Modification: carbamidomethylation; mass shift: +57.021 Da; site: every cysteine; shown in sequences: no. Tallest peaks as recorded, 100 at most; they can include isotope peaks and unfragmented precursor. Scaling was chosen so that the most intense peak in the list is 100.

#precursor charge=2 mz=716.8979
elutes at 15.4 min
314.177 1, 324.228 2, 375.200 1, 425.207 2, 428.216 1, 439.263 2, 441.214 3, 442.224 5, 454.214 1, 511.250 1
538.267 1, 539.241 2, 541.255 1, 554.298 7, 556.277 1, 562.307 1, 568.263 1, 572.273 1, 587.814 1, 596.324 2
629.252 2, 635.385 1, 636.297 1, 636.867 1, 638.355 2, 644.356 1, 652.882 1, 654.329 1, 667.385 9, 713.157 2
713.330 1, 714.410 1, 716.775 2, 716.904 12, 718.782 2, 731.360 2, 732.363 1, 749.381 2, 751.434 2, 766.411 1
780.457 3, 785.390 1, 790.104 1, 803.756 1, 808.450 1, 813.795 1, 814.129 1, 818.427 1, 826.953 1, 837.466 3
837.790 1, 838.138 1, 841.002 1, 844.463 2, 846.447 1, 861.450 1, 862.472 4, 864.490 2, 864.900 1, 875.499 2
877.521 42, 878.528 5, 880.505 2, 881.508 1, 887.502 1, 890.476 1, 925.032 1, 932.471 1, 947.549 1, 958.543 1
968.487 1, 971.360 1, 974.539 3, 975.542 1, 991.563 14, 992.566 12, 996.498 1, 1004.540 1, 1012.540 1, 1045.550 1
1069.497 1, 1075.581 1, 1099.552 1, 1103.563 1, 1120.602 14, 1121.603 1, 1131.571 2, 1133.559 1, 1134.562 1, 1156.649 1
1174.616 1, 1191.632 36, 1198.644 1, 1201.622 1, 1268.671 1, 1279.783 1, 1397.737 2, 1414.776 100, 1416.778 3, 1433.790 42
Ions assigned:
441.214 → y3 +YMK
554.298 → y4 +L
667.385 → y5 +L
780.457 → y6 +I
877.521 → y7 +P
439.263 → y7²⁺
991.563 → y8 +N
1120.602 → y9 +E
1191.632 → y10 +A
596.324 → y10²⁺
442.224 → b4
556.277 → b5 +N
766.411 → b7 +PI
974.539 → y8-NH3
1103.563 → y9-NH3
1174.616 → y10-NH3
587.814 → y10-NH3²⁺
644.356 → y11-NH3²⁺
425.207 → b4-NH3
538.267 → b5-H2O
539.241 → b5-NH3
636.297 → b6-NH3
749.381 → b7-NH3
862.472 → b8-NH3
1268.671 → b11-H2O
324.228 → internal PIL
428.216 → internal IAEN
878.528 → y7+i
975.542 → y8-NH3+i
992.566 → y8+i
1121.603 → y9+i
Putative IDs:
* QIAENPILLYMK - 0.99
PTMs: none
Formula: C66H109N15O18S
Monoisotopic mass: 1431.7796 Da
Precursor error: +1.2 ppm
Backbone bonds with an ion: 8 of 11
Source protein: Glutaredoxin 4 (grxD, P0AC71)
Neutral mass: 1431.781 Da

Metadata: In terms of species, the sample is from Escherichia coli. The sample: material: affinity-purified GFP-mCherry reporter protein; extract: trypsin and chymotrypsin digest. Digestion protease: trypsin. Data were collected on timsTOF Pro.